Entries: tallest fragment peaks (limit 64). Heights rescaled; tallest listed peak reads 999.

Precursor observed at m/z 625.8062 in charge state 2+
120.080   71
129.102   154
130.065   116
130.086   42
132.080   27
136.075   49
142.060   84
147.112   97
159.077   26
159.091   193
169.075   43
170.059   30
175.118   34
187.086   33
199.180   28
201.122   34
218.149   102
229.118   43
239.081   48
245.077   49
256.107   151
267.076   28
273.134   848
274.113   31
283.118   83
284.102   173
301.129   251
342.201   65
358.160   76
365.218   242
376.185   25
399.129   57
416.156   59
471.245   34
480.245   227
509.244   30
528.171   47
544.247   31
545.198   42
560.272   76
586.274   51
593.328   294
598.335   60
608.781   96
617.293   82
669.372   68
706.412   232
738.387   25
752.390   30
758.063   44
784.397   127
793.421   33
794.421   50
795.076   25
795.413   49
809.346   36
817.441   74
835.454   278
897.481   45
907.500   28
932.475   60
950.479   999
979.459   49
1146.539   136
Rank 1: NWDELLDFAK - 99%
Modified residues: none | Theoretical neutral mass: 1249.5979 Da | Error: -0.0 ppm | Protein match: ABC transporter, solute-binding protein (CLOSTASPAR_01591, C0CX70) | Protein positions: 139-148
Labelled peaks: imm F 120.080, y1-H2O 129.102, y1-NH3 130.086, y1 147.112, imm W 159.091, y2-NH3 201.122, y2 218.149, int LD 229.118, int DE 245.077, a2 273.134, b2-H2O 283.118, b2-NH3 284.102, b2 301.129, int LLD 342.201, int DEL 358.160, y3 365.218, int LDF 376.185, b3-NH3 399.129, b3 416.156, int DELL 471.245, y4 480.245, b4-NH3 528.171, b4 545.198, y9-NH3 2+ 560.272, y5 593.328, parent-NH3 2+ 617.293, y6 706.412, y7-H2O 817.441, y7 835.454, y8-H2O 932.475, y8 950.479

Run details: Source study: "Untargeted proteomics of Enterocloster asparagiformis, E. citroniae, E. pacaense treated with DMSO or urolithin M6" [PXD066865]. Study of urolithin metabolism by gut Enterocloster species. Cultures of E. asparagiformis, E. citroniae and E. pacaense were treated with urolithin M6 or DMSO vehicle, and untargeted proteomics was used to find proteins induced by the urolithin, leading to a 10-hydroxy urolithin dehydroxylase operon (uxd). Sample conditions: material: cell lysate; treatment: vehicle (DMSO); time: 4 h. Proteins were cut into peptides with trypsin. Recorded on Orbitrap Fusion.